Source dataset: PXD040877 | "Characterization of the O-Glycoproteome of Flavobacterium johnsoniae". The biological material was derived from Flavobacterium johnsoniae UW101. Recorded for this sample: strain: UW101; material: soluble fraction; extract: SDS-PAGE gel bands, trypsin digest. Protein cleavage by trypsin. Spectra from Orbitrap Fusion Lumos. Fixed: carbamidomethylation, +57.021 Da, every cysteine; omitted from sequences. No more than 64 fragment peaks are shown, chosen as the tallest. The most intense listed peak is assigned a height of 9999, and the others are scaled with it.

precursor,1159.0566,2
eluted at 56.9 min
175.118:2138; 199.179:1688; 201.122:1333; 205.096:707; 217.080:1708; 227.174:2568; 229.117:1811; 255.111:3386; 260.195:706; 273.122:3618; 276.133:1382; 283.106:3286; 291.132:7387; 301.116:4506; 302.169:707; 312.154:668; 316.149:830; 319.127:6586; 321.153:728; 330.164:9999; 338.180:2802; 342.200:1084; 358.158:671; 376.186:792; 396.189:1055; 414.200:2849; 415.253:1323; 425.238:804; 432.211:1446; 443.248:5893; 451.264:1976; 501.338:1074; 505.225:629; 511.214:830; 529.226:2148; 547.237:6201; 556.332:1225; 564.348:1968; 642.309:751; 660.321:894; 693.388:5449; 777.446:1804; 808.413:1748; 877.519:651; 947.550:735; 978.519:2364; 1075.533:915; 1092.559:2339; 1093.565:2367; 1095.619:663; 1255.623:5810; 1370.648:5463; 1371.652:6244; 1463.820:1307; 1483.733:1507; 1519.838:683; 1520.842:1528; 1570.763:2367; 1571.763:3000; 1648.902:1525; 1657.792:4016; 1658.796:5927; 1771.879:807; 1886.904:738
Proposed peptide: [+42.0106]-EFLDISSIDYNGLDELIYR
Certainty: medium, 65%
Observed mass: 2316.099 Da
Peak identities:
291.132	a2
319.127	b2
1371.652	y11+i
547.237	b4
1658.796	y14+i
1255.623	y10
1370.648	y11
693.388	y5
301.116	b2-18
1657.792	y14
1571.763	y13+i
414.200	b3-18
338.180	y2
227.174	LI internal
1093.565	y9+i
1570.763	y13
978.519	y8
1092.559	y9
529.226	b4-18
175.118	y1
451.264	y3
564.348	y4
229.117	LD internal
808.413	y6
199.179	LI-28 internal
1483.733	y12
432.211	b3
201.122	IS internal
342.200	LDI internal
1075.533	y9-17
660.321	b5
316.149	DIS internal
376.186	FLD internal
642.309	b5-18
321.153	y2-17
358.158	LDE internal